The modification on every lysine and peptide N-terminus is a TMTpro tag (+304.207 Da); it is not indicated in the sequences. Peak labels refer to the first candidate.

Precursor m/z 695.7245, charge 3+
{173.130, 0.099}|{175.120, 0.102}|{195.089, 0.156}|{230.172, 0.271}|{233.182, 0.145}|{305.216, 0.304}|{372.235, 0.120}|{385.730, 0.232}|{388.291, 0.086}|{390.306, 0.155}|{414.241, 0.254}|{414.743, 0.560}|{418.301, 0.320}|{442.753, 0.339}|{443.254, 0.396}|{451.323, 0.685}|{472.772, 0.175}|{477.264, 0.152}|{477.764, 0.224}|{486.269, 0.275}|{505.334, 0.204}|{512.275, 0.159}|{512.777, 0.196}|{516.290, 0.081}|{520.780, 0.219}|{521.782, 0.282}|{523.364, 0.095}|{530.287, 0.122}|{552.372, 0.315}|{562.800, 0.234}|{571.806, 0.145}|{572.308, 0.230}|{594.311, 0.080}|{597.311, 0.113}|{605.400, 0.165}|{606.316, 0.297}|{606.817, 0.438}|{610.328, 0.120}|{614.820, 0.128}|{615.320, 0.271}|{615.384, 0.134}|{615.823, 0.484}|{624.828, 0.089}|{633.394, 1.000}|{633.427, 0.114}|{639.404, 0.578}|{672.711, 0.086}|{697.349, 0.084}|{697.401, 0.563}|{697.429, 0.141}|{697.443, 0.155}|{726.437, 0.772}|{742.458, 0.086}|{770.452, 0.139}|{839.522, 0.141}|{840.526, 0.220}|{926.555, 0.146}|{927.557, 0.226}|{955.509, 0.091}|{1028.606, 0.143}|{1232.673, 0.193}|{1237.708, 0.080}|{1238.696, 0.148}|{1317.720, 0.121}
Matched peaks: y(1) +K (451.32), y(2) +T (552.37), y(3) +S (639.40), y(4) +S (726.44), y(5) +L (839.52), y(6) +S (926.56), b(1) +I (418.30), b(2) +S (505.33), b(3) +Q (633.39), b(4) +H (770.45), b(4)²⁺ (385.73), b(5)²⁺ +G (414.24), b(6)²⁺ +G (442.75), b(7)²⁺ +S (486.27), b(3)-H2O (615.38), b(7)-H2O²⁺ (477.26), b(8)-H2O²⁺ (520.78), b(10)-H2O²⁺ (614.82), a(1) (390.31), a(3) (605.40), a(4) (742.46), HG internal (195.09), cleaved tag (305.22)
Candidate: ISQHGGSSTSLSSTK (high, 99%)
PTMs: only the fixed ones
Bonds covered: 13 of 14
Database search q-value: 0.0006
Organism: Mus musculus

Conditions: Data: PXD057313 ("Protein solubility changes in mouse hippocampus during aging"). The origin of the sample is Mus musculus. Sample details: run type: fraction series; material: hippocampus; fraction: 1. Protease used: trypsin. Fragmentation by HCD; spectra measured on Orbitrap Exploris 480.